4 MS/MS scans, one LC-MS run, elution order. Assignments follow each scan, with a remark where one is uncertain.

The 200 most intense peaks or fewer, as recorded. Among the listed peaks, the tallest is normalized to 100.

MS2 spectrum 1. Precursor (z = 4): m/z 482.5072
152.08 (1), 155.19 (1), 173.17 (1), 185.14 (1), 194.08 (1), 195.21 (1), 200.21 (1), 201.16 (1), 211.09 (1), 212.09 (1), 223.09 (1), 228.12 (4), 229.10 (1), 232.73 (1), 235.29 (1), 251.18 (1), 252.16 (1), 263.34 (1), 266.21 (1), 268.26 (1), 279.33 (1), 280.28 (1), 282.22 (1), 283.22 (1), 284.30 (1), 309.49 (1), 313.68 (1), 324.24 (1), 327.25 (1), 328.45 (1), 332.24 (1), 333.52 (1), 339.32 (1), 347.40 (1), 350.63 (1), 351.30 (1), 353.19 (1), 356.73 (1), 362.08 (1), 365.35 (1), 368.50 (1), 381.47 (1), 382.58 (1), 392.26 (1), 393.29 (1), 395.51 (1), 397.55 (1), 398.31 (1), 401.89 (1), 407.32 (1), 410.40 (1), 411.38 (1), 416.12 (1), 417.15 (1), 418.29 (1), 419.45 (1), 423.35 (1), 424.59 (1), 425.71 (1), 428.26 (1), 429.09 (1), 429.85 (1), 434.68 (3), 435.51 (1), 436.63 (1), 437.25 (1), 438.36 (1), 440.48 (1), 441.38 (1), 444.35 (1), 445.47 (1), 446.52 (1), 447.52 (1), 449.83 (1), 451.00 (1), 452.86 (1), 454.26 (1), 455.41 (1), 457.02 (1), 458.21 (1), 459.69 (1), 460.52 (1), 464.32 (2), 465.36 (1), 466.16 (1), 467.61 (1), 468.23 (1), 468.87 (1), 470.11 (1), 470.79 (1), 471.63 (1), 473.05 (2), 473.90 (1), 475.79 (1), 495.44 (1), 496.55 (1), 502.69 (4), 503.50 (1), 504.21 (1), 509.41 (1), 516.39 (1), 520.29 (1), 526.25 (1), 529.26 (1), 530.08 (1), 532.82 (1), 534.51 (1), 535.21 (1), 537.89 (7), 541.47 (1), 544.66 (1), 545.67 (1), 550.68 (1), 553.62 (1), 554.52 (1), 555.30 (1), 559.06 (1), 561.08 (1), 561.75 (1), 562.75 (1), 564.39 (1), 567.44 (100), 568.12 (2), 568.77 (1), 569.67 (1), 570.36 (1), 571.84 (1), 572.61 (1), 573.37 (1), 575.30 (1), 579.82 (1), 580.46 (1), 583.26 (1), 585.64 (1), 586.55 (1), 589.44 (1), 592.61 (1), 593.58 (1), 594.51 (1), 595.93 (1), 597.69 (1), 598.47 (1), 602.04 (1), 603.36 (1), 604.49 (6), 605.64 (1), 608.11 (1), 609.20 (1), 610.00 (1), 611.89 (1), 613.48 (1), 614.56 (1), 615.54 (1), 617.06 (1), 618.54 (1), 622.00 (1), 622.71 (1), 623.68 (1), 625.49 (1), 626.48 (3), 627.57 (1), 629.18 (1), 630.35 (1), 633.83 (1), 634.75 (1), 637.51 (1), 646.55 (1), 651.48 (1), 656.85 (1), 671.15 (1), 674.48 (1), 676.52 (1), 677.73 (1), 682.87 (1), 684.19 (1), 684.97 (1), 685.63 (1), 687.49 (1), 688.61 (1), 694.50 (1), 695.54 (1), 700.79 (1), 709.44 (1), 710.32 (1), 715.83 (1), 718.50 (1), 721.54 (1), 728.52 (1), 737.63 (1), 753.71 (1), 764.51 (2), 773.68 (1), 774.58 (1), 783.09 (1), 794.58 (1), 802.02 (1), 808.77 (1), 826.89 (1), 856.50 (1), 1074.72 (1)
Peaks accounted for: 626.48 y(5), 502.69 y(12)+++, 567.44 y(14)+++ +PP, 228.12 b(2) +VQ, 434.68 b(11)+++, 627.57 y(5) isotope
Assignment: VQPPHYVDK[+8.0142]NDPFVQK[+8.0142] (possible, 45%) or other (possible, 55%)

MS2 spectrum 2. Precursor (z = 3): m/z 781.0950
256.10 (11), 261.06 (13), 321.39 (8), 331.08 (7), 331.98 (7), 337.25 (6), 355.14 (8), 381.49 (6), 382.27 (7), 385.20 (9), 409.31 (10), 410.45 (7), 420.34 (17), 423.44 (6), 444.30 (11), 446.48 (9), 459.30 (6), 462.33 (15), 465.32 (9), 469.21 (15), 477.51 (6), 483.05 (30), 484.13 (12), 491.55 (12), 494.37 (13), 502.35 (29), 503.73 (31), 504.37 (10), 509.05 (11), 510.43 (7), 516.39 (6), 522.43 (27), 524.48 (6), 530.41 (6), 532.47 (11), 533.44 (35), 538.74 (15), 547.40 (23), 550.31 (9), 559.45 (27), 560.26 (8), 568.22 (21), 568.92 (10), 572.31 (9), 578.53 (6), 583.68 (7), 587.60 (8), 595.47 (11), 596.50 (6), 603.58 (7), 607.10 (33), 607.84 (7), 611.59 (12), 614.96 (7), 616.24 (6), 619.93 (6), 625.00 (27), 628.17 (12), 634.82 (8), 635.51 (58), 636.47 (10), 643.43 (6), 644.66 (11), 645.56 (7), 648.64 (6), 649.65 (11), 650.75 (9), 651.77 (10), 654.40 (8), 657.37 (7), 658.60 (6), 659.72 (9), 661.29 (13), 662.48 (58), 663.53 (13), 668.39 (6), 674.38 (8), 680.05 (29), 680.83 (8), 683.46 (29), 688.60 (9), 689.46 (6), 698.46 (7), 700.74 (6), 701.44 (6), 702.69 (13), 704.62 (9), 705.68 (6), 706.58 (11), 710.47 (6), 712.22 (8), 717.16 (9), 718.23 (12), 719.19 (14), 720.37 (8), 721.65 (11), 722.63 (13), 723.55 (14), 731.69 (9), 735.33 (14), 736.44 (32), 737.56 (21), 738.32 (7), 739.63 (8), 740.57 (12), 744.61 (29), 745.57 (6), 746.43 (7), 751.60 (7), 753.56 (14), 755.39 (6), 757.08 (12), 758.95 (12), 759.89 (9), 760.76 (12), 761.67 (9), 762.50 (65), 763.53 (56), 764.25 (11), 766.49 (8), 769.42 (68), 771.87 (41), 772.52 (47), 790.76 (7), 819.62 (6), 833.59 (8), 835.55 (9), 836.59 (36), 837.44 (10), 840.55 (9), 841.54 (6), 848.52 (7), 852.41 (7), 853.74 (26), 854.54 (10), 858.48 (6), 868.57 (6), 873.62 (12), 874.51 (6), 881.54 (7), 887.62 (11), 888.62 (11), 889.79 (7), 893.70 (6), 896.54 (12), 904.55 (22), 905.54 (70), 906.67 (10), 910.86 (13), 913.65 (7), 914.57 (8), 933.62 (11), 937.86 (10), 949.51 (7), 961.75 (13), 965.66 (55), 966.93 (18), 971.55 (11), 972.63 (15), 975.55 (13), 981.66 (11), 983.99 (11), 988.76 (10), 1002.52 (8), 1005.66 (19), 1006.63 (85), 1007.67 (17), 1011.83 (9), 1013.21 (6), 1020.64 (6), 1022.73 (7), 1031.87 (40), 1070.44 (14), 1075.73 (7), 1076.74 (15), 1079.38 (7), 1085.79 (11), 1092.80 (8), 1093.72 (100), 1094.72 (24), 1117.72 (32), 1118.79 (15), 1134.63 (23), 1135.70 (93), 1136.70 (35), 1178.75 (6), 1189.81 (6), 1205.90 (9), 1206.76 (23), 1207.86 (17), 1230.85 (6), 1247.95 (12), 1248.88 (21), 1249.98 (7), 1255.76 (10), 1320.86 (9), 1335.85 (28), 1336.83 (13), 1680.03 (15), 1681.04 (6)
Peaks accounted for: 321.39 y(2) +K[+8.0142]R[+10.0083], 420.34 y(3) +V, 533.44 y(4) +L, 662.48 y(5) +E, 905.54 y(7) +QD, 1006.63 y(8) +T, 1135.70 y(9) +E, 1248.88 y(10) +I, 625.00 y(10)++, 753.56 y(12)++ +EQ, 910.86 y(15)++ +ISN, 1031.87 y(17)++ +EI, 409.31 b(3) +IR[+10.0083]E, 522.43 b(4) +I, 635.51 b(5) +I, 722.63 b(6) +S, 836.59 b(7) +N, 965.66 b(8) +E, 1093.72 b(9) +Q, 547.40 b(9)++, 1206.76 b(10) +I, 1335.85 b(11) +E, 719.19 b(12)++ +T, 1680.03 b(14) +QD, 840.55 b(14)++, 961.75 b(16)++ +EL, 887.62 y(7)-H2O, 888.62 y(7)-NH3, 819.62 b(7)-NH3, 636.47 b(5) isotope, 663.53 y(5) isotope, 837.44 b(7) isotope, 889.79 y(7)-NH3 isotope, 906.67 y(7) isotope, 1007.67 y(8) isotope, 1094.72 b(9) isotope, 1136.70 y(9) isotope, 1207.86 b(10) isotope, 1249.98 y(10) isotope, 1336.83 b(11) isotope, 1681.04 b(14) isotope
Assignment: IR[+10.0083]EIISNEQIETQDELVK[+8.0142]R[+10.0083] (confident, 99%)
Mods: a heavy SILAC label on R2, a heavy SILAC label on K18 and a heavy SILAC label on R19; Chemical formula: C80[13C]18H169N19[15N]10O35; Share of listed intensity explained: 36%; Backbone bonds with an ion: 15 of 18; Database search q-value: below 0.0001; Order not shown by the fragments: I1-R2, Q13-D14, K18-R19

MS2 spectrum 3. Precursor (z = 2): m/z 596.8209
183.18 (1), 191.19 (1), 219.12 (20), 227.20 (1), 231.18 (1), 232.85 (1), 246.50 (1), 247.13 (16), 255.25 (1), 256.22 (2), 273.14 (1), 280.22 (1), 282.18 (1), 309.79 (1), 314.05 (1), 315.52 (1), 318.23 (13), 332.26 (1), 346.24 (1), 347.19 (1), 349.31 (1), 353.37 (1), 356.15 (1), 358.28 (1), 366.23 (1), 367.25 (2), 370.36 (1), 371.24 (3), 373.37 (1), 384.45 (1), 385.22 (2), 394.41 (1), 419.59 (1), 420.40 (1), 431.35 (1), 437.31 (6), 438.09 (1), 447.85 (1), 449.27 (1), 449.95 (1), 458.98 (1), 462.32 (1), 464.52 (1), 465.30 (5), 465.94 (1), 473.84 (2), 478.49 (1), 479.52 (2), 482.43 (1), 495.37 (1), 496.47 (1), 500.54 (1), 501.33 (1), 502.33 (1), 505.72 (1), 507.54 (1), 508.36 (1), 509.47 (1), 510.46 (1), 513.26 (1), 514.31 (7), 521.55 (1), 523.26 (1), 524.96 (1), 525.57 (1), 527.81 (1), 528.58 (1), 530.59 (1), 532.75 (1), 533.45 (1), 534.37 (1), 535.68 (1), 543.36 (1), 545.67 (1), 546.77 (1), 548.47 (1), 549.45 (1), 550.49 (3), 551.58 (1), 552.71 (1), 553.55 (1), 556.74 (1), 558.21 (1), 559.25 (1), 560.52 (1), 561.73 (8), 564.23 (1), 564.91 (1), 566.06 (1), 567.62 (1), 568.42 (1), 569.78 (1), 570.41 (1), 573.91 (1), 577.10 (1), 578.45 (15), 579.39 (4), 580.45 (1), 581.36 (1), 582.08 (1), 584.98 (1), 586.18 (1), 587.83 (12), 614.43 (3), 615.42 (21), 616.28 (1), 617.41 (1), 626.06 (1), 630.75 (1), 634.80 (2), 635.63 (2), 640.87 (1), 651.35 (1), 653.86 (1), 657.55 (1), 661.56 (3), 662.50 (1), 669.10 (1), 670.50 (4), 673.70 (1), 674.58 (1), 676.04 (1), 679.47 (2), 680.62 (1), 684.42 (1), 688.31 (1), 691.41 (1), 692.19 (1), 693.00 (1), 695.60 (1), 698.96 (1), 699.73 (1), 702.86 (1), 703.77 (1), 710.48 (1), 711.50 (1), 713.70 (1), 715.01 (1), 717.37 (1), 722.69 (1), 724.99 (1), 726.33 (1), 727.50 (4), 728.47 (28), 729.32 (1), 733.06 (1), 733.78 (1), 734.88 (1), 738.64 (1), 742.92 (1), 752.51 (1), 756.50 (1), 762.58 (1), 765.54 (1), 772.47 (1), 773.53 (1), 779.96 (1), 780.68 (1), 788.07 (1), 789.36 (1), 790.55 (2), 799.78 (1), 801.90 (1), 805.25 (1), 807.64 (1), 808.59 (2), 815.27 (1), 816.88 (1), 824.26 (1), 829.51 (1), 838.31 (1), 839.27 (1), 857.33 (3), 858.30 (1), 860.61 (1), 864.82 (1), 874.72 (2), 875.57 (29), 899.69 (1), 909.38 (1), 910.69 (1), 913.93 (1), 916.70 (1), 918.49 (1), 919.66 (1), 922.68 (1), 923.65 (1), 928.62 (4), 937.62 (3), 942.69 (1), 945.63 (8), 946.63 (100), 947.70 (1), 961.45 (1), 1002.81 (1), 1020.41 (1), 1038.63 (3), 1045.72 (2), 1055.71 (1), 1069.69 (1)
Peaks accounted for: 256.22 y(2) +TK[+8.0142], 385.22 y(3) +E, 514.31 y(4) +E, 615.42 y(5) +T, 728.47 y(6) +L, 875.57 y(7) +F, 946.63 y(8) +A, 473.84 y(8)++, 247.13 b(2) +FV, 318.23 b(3) +A, 465.30 b(4) +F, 578.45 b(5) +L, 679.47 b(6) +T, 937.62 b(8) +EE, 1038.63 b(9) +T, 367.25 y(3)-H2O, 928.62 y(8)-H2O, 661.56 b(6)-H2O, 219.12 a(2), 437.31 a(4), 550.49 a(5), 587.83 p-H2O++, 579.39 b(5) isotope, 616.28 y(5) isotope, 662.50 b(6)-H2O isotope, 680.62 b(6) isotope, 729.32 y(6) isotope, 947.70 y(8) isotope
Assignment: FVAFLTEETK[+8.0142] (confident, 99%)
Mods: a heavy SILAC label on K10; Chemical formula: C50[13C]6H85N9[15N]2O17; Share of listed intensity explained: 70%; Backbone bonds with an ion: 8 of 9; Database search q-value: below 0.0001; Order not shown by the fragments: F1-V2

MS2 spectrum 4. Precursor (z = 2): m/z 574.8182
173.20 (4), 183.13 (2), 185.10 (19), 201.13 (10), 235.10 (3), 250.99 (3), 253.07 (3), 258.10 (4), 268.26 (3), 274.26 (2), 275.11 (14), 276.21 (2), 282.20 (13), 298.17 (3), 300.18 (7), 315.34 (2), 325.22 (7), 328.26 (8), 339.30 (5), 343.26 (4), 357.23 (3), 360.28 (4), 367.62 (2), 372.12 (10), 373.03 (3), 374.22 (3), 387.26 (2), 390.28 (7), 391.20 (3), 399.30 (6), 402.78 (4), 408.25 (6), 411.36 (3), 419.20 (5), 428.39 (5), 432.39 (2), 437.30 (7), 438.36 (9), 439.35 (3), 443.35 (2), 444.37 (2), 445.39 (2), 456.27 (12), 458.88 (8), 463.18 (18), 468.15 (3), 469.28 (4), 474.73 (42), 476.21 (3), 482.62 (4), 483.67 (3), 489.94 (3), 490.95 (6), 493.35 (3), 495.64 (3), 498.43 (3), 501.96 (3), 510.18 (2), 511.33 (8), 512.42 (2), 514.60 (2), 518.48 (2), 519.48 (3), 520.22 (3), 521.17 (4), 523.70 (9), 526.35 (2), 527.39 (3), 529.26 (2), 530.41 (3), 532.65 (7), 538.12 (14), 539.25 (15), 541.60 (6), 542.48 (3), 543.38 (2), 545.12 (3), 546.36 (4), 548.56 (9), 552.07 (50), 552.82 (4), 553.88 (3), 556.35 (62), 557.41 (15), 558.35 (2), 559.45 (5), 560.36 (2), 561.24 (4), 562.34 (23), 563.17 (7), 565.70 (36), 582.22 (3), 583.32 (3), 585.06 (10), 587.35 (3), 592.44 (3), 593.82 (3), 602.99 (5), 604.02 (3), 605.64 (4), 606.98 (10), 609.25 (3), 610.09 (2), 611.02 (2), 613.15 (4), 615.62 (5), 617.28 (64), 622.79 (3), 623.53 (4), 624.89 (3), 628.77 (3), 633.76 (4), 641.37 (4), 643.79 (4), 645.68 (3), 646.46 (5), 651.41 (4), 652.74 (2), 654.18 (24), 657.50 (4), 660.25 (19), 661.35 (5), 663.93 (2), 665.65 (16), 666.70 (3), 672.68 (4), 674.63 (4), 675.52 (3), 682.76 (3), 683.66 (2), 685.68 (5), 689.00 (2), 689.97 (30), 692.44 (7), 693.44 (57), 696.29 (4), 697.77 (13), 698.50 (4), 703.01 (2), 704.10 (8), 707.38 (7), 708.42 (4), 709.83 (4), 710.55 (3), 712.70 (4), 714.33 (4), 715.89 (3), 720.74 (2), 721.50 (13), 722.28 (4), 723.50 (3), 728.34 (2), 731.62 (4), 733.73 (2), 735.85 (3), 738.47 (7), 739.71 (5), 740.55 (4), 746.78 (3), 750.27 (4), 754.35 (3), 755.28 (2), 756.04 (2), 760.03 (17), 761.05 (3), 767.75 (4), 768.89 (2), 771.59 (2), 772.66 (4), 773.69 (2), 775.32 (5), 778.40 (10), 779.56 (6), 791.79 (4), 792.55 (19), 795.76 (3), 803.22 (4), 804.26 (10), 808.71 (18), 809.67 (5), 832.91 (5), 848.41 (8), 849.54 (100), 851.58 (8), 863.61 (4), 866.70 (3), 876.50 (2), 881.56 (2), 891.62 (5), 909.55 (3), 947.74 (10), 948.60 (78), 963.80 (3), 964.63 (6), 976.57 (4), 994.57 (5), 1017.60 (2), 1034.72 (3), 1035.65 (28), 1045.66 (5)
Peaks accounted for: 268.26 y(2) +LK[+8.0142], 399.30 y(3) +M, 562.34 y(4) +Y, 693.44 y(5) +M, 792.55 y(6) +V, 849.54 y(7) +G, 948.60 y(8) +V, 474.73 y(8)++, 1035.65 y(9) +S, 201.13 b(2) +IS, 456.27 b(5) +VGV, 881.56 b(8) +MYM, 994.57 b(9) +L, 282.20 b(3)-H2O, 339.30 b(4)-H2O, 438.36 b(5)-H2O, 976.57 b(9)-H2O, 173.20 a(2), 565.70 p-H2O++, 439.35 b(5)-H2O isotope, 563.17 y(4) isotope
Assignment: ISVGVMYMLK[+8.0142] (confident, 99%)
Mods: a heavy SILAC label on K10; Chemical formula: C46[13C]6H89N9[15N]2O13S2; Share of listed intensity explained: 30%; Backbone bonds with an ion: 9 of 9; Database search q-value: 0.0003; Order not shown by the fragments: none

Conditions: Sampled organism(s): Staphylococcus aureus subsp. aureus str. Newman. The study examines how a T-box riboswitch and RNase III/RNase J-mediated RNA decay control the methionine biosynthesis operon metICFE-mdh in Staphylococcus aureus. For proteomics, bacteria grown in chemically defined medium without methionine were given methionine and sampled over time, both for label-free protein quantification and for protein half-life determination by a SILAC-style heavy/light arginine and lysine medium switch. Digest: trypsin. Fragmentation was done with CID. Fragments were measured at unit resolution, so match them within 0.5 m/z.